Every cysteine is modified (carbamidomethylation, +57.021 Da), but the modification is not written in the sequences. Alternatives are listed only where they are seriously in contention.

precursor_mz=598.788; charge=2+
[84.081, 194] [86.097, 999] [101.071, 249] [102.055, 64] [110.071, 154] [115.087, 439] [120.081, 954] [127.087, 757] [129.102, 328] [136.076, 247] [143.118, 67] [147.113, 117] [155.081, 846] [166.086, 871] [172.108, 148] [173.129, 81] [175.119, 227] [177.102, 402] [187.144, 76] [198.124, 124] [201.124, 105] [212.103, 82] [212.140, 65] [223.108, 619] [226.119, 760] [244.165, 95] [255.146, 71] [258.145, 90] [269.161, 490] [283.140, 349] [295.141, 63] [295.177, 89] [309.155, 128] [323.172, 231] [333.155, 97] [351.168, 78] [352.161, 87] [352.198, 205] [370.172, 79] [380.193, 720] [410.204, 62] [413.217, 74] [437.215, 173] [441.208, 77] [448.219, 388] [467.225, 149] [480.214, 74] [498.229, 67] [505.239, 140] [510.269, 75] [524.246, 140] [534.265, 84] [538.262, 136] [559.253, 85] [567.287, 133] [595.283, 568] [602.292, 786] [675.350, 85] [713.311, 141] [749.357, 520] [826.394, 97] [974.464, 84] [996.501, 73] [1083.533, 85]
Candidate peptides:
#1 GPPGASGAPGPQGF (99%)
Modifications: none; Theoretical neutral mass: 1195.5622 Da; Matched intensity: 64%; Cleavages seen: 11 of 13; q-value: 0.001; Taxon: Canis lupus; Cleavage: one end was not made by the enzyme
Peak identities:
[84.081, 194](n/a) [86.097, 999](n/a) [101.071, 249](imm(Q)) [102.055, 64](n/a) [110.071, 154](n/a) [115.087, 439](n/a) [120.081, 954](imm(F)) [127.087, 757](a2) [129.102, 328](n/a) [136.076, 247](n/a) [143.118, 67](n/a) [147.113, 117](n/a) [155.081, 846](b2) [166.086, 871](y1) [172.108, 148](n/a) [173.129, 81](n/a) [175.119, 227](n/a) [177.102, 402](n/a) [187.144, 76](n/a) [198.124, 124](PQ-CO internal) [201.124, 105](n/a) [212.103, 82](n/a) [212.140, 65](n/a) [223.108, 619](y2) [226.119, 760](PQ internal) [244.165, 95](n/a) [255.146, 71](n/a) [258.145, 90](n/a) [269.161, 490](n/a) [283.140, 349](GPQ internal) [295.141, 63](n/a) [295.177, 89](n/a) [309.155, 128](b4) [323.172, 231](PPGA internal) [333.155, 97](y3-H2O) [351.168, 78](y3) [352.161, 87](n/a) [352.198, 205](a5) [370.172, 79](PGASG internal) [380.193, 720](b5) [410.204, 62](PPGAS internal) [413.217, 74](n/a) [437.215, 173](PGPQG internal) [441.208, 77](PGASGA internal) [448.219, 388](y4) [467.225, 149](b6) [480.214, 74](n/a) [498.229, 67](n/a) [505.239, 140](y5) [510.269, 75](n/a) [524.246, 140](b7) [534.265, 84](n/a) [538.262, 136](n/a) [559.253, 85](n/a) [567.287, 133](a8) [595.283, 568](b8) [602.292, 786](y6) [675.350, 85](n/a) [713.311, 141](n/a) [749.357, 520](b10) [826.394, 97](n/a) [974.464, 84](b12) [996.501, 73](n/a) [1083.533, 85](n/a)

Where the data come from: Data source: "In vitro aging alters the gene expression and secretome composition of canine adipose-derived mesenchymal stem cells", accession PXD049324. The specimen is from Canis lupus familiaris. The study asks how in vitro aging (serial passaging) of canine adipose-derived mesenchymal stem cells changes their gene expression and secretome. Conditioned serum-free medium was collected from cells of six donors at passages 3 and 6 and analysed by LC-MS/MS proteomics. The sample: strain: adipose-derived mesenchymal stem cells; material: secretome (conditioned culture medium); health: healthy donor; medium: serum-free DMEM low glucose, 48 h; extract: TCA/deoxycholate protein precipitation, trypsin digest. The proteins were cleaved with trypsin. The instrument in this experiment was Q Exactive Plus.